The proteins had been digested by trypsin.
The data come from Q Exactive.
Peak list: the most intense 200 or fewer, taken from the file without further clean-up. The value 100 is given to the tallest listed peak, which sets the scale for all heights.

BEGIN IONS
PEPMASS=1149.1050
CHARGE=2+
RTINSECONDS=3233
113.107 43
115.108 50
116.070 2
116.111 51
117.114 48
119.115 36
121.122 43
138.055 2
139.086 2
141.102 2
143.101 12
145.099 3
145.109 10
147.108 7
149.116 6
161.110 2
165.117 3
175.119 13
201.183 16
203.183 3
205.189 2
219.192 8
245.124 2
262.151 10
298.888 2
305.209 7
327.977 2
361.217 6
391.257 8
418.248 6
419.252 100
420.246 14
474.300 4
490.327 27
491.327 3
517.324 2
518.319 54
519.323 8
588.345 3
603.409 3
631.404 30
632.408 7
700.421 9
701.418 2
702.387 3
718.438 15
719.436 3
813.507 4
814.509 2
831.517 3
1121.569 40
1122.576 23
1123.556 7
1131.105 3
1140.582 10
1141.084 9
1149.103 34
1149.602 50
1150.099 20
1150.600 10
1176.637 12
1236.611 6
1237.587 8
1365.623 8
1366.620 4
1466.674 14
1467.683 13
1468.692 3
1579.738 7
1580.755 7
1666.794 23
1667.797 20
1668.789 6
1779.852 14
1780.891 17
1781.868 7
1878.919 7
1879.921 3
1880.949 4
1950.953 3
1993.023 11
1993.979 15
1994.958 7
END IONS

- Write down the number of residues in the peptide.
  Length: 18 residues.

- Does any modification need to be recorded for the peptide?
  Yes, it has an iTRAQ 8-plex tag on the N-terminus.

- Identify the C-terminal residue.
  It is arginine (R).

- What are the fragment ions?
  y(1) (175.119), y(2) (262.151), y(3) (361.217), y(4) (474.300), y(5) (588.345), y(6) (702.387), y(10) (1121.569), y(11) (1236.611), y(12) (1365.623), y(13) (1466.674), y(14) (1579.738), y(15) (1666.794), y(16) (1779.852), y(17) (1878.919), b(1) (419.252), b(2) (518.319), b(3) (631.404), b(4) (718.438), b(5) (831.517), b(8) (1176.637), y(2)-NH3 (245.124), b(4)-H2O (700.421), b(5)-H2O (813.507), a(1) (391.257), a(2) (490.327), a(3) (603.409), prec-NH3^2 (1140.582), prec^2 (1149.103), tag ion (305.209), tag reporter (113.107), tag reporter (115.108), tag reporter (116.111), tag reporter (117.114), tag reporter (119.115), tag reporter (121.122), a(2) iso1 (491.327), b(2) iso1 (519.323), b(3) iso1 (632.408), b(4) iso1 (719.436), b(5)-H2O iso1 (814.509), y(10) iso1 (1122.576), prec-NH3^2 iso1 (1141.084), prec^2 iso1 (1149.602), prec^2 iso2 (1150.099), prec^2 iso3 (1150.600), y(12) iso1 (1366.620), y(13) iso1 (1467.683), y(13) iso2 (1468.692), y(14) iso1 (1580.755), y(15) iso1 (1667.797), y(15) iso2 (1668.789), y(17) iso1 (1879.921)

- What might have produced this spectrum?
  [+304.2054]-NVLSLTEDGSQFNNLVSR - almost certain, 99%

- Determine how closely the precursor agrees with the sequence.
  That is an error of -0.5 ppm, since the calculated m/z is 1149.1056.

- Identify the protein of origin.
  Integrin beta (ITGB1, A0A344UYH3), residues 205 to 222.